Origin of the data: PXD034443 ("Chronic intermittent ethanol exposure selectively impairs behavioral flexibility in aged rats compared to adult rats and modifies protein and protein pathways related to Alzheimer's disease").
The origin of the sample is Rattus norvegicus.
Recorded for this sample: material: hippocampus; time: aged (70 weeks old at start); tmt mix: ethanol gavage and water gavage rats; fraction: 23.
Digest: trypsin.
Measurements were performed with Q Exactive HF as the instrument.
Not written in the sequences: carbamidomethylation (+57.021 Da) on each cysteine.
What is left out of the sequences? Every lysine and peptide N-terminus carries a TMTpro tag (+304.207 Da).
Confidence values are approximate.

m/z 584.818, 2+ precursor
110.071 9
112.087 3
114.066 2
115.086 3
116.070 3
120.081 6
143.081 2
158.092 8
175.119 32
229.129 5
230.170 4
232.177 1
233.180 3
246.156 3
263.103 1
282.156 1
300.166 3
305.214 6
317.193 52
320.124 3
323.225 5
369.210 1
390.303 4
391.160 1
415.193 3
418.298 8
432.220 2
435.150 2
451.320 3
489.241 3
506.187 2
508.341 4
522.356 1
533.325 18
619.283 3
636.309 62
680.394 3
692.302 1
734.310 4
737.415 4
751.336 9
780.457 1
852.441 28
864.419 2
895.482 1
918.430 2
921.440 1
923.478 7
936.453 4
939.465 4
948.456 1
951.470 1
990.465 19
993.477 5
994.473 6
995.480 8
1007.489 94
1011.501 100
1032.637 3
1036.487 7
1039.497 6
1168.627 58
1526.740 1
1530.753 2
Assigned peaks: 175.119: y1 +R | 246.156: y2 +A | 317.193: y3 +A | 432.220: y4 +D | 489.241: y5 +G | 636.309: y6 +F | 751.336: y7 +D | 418.298: b1 +I | 533.325: b2 +D | 680.394: b3 +F | 737.415: b4 +G | 852.441: b5 +D | 923.478: b6 +A | 158.092: y1-NH3 | 229.129: y2-NH3 | 300.166: y3-NH3 | 415.193: y4-NH3 | 619.283: y6-NH3 | 734.310: y7-NH3 | 390.303: a1 | 895.482: a6 | 1168.627: precursor | 115.086: int(AA-CO) | 143.081: int(AA) | 263.103: int(DF) | 320.124: int(DFG) | 391.160: int(FGDA) | 435.150: int(DFGD) | 112.087: imm(R-NH3) | 120.081: imm(F) | 305.214: whole tag
Proposed peptide: IDFGDAAR
Confidence: 99%
Next best: none in contention
Mods: only the fixed ones | Molecular formula: C45[13C]7H82N12[15N]2O16 | Theoretical neutral mass: 1167.6209 Da | Matched intensity: 53% | Bond coverage: 7 of 7 | Species: Rattus norvegicus | Precursor neutral mass: 1167.621 Da | Order not fixed by the main ion series: none